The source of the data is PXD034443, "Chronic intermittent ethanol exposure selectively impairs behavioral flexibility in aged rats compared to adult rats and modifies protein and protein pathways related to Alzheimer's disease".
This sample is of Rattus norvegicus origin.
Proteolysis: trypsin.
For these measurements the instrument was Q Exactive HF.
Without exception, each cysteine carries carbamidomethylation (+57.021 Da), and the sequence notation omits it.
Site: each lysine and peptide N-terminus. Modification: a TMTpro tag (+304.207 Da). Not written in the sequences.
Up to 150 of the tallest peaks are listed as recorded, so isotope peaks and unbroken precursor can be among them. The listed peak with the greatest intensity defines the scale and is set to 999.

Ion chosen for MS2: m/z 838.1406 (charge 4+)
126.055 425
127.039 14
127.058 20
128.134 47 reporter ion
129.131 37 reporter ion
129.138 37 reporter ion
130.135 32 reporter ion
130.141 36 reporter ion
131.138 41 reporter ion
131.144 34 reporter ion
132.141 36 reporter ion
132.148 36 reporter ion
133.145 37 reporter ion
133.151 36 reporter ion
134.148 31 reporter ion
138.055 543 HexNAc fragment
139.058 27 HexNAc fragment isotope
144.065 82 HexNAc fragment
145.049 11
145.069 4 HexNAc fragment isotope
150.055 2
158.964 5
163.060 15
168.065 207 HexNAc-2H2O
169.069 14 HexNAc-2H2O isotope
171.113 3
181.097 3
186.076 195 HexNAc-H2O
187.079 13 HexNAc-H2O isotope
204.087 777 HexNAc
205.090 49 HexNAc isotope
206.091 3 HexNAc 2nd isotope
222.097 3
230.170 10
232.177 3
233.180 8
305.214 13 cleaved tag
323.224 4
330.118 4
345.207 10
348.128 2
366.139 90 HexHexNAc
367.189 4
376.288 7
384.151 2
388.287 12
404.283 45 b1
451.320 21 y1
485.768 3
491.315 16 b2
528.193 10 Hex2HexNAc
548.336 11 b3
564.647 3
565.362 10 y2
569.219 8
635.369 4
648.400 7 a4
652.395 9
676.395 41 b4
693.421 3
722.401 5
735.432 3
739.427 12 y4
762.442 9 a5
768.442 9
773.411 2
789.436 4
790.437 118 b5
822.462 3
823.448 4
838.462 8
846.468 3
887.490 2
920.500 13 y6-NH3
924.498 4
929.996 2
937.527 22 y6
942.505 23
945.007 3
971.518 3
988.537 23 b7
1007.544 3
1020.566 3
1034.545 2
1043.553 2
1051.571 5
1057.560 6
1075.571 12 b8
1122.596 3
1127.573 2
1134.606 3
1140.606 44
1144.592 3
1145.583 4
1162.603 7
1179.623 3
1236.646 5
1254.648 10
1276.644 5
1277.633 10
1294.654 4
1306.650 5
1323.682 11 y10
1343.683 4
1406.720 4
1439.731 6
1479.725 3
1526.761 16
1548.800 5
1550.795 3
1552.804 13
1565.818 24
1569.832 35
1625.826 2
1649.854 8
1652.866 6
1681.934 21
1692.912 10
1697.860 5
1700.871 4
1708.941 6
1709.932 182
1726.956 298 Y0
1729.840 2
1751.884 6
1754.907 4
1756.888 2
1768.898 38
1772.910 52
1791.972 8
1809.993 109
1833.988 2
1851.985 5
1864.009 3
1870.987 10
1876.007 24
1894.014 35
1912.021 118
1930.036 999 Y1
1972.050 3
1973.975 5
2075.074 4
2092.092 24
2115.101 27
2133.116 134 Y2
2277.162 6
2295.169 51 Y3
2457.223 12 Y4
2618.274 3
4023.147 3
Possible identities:
1) VSGQNPTSSN[Glycan:HexNAc4Hex5]K, probable
Modified residues: an N-glycan of composition HexNAc4Hex5 on N10
Monoisotopic mass: 3348.5323 Da
Explained intensity: 72%
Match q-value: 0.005
From protein: Thy-1 membrane glycoprotein (Thy1, P01830)
Position in protein: 108-118
Taxon: Rattus norvegicus
Observed mass: 3348.533 Da